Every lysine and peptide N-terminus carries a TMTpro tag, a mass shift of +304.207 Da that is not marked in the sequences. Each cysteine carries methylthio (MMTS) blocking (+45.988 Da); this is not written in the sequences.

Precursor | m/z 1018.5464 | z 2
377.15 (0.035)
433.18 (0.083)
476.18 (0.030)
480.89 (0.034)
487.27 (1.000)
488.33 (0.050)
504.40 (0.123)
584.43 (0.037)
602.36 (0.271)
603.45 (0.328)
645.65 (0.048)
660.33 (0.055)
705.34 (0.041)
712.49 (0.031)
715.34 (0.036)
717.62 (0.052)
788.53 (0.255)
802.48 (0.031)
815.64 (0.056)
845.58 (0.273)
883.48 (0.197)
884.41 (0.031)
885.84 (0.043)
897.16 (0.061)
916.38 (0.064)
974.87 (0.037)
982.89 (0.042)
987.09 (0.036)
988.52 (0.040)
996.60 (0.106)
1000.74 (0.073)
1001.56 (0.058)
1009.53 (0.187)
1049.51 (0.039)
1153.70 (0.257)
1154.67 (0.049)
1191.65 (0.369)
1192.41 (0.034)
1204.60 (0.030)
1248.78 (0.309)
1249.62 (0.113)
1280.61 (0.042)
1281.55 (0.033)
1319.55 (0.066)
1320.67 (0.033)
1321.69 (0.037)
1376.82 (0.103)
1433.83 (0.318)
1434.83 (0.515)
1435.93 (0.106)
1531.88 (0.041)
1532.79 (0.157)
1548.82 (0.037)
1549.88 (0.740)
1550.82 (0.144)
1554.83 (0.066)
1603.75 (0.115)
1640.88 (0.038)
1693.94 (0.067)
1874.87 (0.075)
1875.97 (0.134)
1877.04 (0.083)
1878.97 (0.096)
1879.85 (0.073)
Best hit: QAVGGAGPPNPAIN(deam)GSAPR (probable)
Chemical formula: C81[13C]7H143N25[15N]2O28; Theoretical neutral mass: 2035.0771 Da; Mass error: +0.5 ppm; Share of listed intensity explained: 78%; Bonds covered: 11 of 18; From protein: SHC-transforming protein 1 (SHC1, P29353)
Labelled peaks: 487.27 y5, 1549.88 b14, 1434.83 b13, 1191.65 y12, 603.45 b3, 1433.83 y16, 1248.78 y13, 845.58 b7, 602.36 y6, 1153.70 b10, 788.53 b6, 883.48 y9, 1009.53 precursor-H2O 2+, 1532.79 y17, 1550.82 b14 iso1, 504.40 b2, 1603.75 y18, 1249.62 y13 iso1, 1435.93 b13 iso1, 1376.82 y15, 433.18 b1 or y9-H2O 2+, 1693.94 b16, 488.33 y5 iso1, 1154.67 b10 iso1, 1531.88 b14-H2O, 584.43 y6-H2O, 1321.69 b12, 715.34 y7, 802.48 y18 2+, 884.41 y9 iso1

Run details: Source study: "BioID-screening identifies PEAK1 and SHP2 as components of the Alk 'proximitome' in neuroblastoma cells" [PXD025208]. Species of origin: Homo sapiens. Experimental condition: strain: neuroblastoma cell line expressing inducible ALK-BirA*; material: cells; extract: streptavidin pull-down of biotinylated proteins. Proteins were cut into peptides with trypsin. Acquisition details: instrument Orbitrap Fusion Lumos, fragmentation CID. Fragment tolerance: 0.5 m/z.